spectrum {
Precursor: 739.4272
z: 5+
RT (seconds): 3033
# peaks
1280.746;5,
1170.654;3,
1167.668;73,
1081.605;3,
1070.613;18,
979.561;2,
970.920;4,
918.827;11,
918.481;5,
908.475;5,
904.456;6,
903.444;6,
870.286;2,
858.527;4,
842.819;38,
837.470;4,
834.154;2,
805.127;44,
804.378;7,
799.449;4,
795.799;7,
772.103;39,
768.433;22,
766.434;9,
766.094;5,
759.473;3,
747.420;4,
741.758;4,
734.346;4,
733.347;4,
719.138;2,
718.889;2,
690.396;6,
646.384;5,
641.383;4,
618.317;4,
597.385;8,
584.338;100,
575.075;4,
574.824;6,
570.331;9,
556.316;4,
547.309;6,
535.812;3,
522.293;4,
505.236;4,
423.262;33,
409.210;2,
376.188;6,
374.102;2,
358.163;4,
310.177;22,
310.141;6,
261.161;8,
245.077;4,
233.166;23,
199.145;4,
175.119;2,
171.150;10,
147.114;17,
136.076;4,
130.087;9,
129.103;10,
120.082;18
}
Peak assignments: 120.082: immonium F | 129.103: y1-H2O | 130.087: y1-NH3 | 136.076: immonium Y | 147.114: y1 | 171.150: int. VV-CO | 199.145: int. VV | 233.166: b4-H2O++ | 261.161: int. IF | 310.141: int. PPD | 409.210: int. PPDV | 522.293: int. PPDVL | 535.812: y10++ | 547.309: y5 | 584.338: y11++ | 597.385: b10++ | 646.384: y6 | 690.396: b17+++ | 759.473: y7 | 772.103: b20+++ | 805.127: b21+++ | 842.819: b22+++ | 858.527: y8 | 1070.613: y10 | 1167.668: y11 | 1280.746: y12
Peptide call: KVVRLARVRDHYIFSVESTGVLPPDVLVSEAIK (confidence 0.90)
Modifications: none | Elemental formula: C168H278N46O47 | Precursor mass error: +5.9 ppm | Share of listed intensity explained: 67% | Source protein: DNA-directed RNA polymerases I and III subunit RPAC1 (POLR1C, O15160) | Species: Homo sapiens | Observed mass: 3692.100 Da | Order not fixed by the main ion series: K1-D10, H11-E17, S18-G20, P24-D25, S29-I32

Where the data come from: The sample originates from Homo sapiens. The protease used was trypsin. Fragmentation method: HCD.